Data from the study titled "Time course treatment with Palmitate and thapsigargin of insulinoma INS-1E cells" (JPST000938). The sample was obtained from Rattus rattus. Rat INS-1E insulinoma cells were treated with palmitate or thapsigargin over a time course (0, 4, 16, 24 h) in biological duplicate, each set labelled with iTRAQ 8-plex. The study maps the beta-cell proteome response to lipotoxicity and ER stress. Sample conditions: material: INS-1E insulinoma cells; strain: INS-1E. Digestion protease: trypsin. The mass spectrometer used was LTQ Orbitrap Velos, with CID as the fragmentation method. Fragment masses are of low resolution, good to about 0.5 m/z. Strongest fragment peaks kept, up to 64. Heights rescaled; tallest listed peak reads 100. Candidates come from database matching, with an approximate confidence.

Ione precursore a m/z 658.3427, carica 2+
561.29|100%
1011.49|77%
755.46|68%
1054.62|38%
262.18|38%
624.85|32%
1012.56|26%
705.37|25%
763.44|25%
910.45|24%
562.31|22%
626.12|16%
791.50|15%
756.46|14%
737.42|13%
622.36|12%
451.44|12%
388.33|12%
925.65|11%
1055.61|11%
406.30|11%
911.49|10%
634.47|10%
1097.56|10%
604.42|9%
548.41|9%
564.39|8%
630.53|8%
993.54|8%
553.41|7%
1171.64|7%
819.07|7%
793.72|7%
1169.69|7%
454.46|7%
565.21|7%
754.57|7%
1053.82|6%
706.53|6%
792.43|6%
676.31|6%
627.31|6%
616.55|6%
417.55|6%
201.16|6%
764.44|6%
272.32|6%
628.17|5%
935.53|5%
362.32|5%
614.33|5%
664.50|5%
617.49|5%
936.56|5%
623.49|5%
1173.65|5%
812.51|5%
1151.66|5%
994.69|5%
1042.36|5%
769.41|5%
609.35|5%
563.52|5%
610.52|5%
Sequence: [iTRAQ8plex]-TFSDGLESR (99%)
Modifications: an iTRAQ 8-plex tag on the N-terminus | Mass error: -1.1 ppm | Bonds covered: 7 of 8 | Order not shown by the fragments: S8-R9
Peak assignments:
- 262.18: y2
- 406.30: b1
- 553.41: b2
- 561.29: y5
- 562.31: y5 13C
- 622.36: b3-H2O
- 623.49: b3-H2O 13C
- 676.31: y6
- 737.42: b4-H2O
- 755.46: b4
- 756.46: b4 13C
- 763.44: y7
- 764.44: y7 13C
- 812.51: b5
- 910.45: y8
- 911.49: y8 13C
- 925.65: b6
- 1054.62: b7
- 1055.61: b7 13C